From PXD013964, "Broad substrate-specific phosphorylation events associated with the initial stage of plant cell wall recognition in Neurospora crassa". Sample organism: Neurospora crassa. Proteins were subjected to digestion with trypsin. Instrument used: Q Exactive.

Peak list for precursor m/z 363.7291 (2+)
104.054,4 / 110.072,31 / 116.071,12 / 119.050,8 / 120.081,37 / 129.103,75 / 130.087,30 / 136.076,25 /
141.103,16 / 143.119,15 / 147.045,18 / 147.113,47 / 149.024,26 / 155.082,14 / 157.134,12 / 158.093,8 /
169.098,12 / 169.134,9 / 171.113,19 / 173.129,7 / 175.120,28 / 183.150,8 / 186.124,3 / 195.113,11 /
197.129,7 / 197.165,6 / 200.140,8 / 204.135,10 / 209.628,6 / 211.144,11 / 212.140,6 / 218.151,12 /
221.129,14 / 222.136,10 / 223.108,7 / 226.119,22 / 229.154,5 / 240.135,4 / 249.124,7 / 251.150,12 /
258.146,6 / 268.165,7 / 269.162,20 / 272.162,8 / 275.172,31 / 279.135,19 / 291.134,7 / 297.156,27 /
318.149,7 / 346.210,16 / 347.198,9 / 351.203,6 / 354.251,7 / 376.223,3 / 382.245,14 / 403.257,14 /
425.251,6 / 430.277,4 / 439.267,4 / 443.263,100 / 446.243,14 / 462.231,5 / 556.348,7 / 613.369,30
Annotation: 129.10 -> y1-18, 130.09 -> y1-17, 143.12 -> a2, 147.11 -> y1, 171.11 -> b2, 200.14 -> y2-18, 218.15 -> y2, 222.14 -> y5^2+, 226.12 -> int(PAG), 258.15 -> y3-17, 268.17 -> int(GLP), 275.17 -> y3, 297.16 -> int(PAGA), 346.21 -> y4, 443.26 -> y5, 556.35 -> y6, 613.37 -> y7
Peptide call: IGLPAGAK
Confidence: 0.99
Other contenders: -
PTMs: none; Calculated mass: 725.4436 Da; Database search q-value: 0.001